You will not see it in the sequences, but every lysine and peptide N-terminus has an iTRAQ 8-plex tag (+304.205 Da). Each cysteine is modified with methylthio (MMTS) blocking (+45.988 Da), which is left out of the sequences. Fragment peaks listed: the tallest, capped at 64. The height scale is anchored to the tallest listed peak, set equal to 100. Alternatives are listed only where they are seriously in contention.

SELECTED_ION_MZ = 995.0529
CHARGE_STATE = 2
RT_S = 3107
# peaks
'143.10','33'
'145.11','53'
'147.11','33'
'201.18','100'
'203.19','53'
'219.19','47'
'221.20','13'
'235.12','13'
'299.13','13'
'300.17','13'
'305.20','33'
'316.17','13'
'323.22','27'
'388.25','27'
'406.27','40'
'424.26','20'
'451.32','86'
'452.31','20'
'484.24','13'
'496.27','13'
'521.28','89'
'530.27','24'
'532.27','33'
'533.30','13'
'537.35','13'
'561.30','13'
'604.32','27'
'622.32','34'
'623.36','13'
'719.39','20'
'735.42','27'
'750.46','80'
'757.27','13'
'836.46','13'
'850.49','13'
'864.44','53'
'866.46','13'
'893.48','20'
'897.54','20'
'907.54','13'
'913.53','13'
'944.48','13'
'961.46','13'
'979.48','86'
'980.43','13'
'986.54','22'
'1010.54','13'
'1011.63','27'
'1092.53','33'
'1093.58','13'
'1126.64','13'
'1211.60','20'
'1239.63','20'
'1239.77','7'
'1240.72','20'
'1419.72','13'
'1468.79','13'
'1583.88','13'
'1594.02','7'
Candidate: TDTLEDLFPTTK (99%)
Formula: C75[13C]14H145N19[15N]2O29
Theoretical neutral mass: 1988.0927 Da
Precursor error: -0.8 ppm
Source protein: X-ray repair cross-complementing protein 5 (XRCC5, P13010)
Observed mass: 1988.091 Da
Order taken from the database: T3-L4, E5-D6, P9-T11
Peaks accounted for: 406.27 b1 | 451.32 y1 | 521.28 b2 | 604.32 b3-H2O | 735.42 b4 | 750.46 y4 | 897.54 y5 | 961.46 b6-H2O | 979.48 b6 | 986.54 prec-NH3++ | 1239.63 b8 | 1419.72 b10-H2O | 1583.88 y11

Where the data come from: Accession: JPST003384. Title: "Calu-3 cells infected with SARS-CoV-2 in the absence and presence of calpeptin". Sample species: Homo sapiens. Recorded for this sample: strain: Calu-3; material: cells. Enzyme used for proteolysis: trypsin. Recorded on TripleTOF 5600.